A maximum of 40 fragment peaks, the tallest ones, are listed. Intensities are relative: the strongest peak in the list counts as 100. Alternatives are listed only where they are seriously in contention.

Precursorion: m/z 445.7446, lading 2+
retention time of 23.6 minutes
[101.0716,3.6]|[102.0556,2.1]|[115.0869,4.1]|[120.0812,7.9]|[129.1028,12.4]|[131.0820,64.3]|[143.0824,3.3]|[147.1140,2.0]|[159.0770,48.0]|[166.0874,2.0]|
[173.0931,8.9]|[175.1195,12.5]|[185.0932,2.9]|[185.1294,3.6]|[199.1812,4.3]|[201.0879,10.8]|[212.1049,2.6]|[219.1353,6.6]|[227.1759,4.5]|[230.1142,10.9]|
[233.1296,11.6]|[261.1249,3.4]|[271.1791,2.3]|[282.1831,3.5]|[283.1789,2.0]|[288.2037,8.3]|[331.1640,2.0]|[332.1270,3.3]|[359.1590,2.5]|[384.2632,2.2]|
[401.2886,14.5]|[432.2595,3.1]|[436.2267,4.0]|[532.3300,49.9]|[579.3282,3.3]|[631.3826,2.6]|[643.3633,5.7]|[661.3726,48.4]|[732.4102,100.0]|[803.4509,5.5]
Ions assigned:
175.1195 → y(1)
288.2037 → y(2)
401.2886 → y(3)
532.3300 → y(4)
661.3726 → y(5)
732.4102 → y(6)
803.4509 → y(7)
159.0770 → b(2)
230.1142 → b(3)
359.1590 → b(4)
271.1791 → y(2)-NH3
384.2632 → y(3)-NH3
643.3633 → y(5)-H2O
212.1049 → b(3)-H2O
131.0820 → a(2)
331.1640 → a(4)
115.0869 → internal AA-CO
143.0824 → internal AA
173.0931 → internal AE-CO
199.1812 → internal LL-CO
201.0879 → internal AE
227.1759 → internal LL
332.1270 → internal AEM
102.0556 → imm(E)
Putative IDs:
1. SAAEMLLR (firm, 99%)
Mods: none
Precursor mass error: +6.2 ppm
Protein match: DUF748 domain-containing protein (DVU_0961, Q72DG8)
Residues: 1347-1354
Taxon: Nitratidesulfovibrio vulgaris
Measured neutral mass: 889.475 Da
Order not shown by the fragments: none

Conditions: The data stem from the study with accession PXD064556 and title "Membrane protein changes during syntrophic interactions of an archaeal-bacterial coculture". Species listed for the study: Nitratidesulfovibrio vulgaris str. Hildenborough and Methanococcus maripaludis S2. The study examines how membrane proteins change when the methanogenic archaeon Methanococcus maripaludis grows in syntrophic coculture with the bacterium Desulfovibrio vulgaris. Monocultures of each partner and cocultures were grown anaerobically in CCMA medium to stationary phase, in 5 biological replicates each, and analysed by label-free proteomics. Experimental condition: material: whole cells; medium: CCMA medium, anaerobic, 37 °C; time: stationary phase. Proteolysis: trypsin. Run on Orbitrap Exploris 480, fragmented with HCD.